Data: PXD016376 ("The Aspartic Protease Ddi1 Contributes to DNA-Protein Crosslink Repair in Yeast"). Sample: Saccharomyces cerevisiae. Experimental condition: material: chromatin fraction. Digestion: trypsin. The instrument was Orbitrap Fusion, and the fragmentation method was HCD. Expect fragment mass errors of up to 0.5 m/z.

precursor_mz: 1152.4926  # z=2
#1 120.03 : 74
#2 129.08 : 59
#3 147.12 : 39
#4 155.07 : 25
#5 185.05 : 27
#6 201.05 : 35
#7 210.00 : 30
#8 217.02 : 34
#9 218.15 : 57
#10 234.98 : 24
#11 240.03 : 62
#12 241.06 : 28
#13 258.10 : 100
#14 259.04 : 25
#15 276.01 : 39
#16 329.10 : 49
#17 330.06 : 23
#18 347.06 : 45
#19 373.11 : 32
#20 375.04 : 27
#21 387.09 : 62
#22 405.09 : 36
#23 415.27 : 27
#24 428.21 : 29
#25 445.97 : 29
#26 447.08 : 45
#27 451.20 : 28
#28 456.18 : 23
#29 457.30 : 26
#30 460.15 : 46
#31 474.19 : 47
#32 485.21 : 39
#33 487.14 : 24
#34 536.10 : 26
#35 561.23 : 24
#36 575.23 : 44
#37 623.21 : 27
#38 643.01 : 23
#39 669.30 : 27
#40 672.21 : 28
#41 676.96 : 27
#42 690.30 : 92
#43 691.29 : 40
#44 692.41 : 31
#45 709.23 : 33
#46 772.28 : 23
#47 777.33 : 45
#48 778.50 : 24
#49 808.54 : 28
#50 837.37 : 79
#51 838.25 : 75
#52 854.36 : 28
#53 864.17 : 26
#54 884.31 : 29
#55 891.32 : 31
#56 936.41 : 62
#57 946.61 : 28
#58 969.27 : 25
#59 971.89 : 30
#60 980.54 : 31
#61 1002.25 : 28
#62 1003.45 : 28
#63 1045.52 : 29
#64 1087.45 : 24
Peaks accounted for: y1+ +K at 147.12, y2+ +A at 218.15, y3+ +E at 347.06, y4+ +L at 460.15, y5+ +D at 575.23, y6+ +D at 690.30, y7+ +F at 837.37, y8+ +V at 936.41, b2+ +EQ at 258.10, b3+ +F at 405.09, y1-H2O+ at 129.08, y6-H2O+ at 672.21, b2-H2O+ at 240.03, b3-H2O+ at 387.09, b4-H2O+ at 474.19, b5-H2O+ at 561.23, b7-H2O+ at 777.33, a8+ at 854.36, F immonium at 120.03, y6+ iso1 at 691.29, b7-H2O+ iso1 at 778.50
Putative peptide: EQFSSESSGANDEVFDDLEAK (99%)
Formula: C96H142N24O42
Bonds covered: 10 of 20
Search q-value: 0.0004
Taxon: Saccharomyces cerevisiae
Observed mass: 2302.971 Da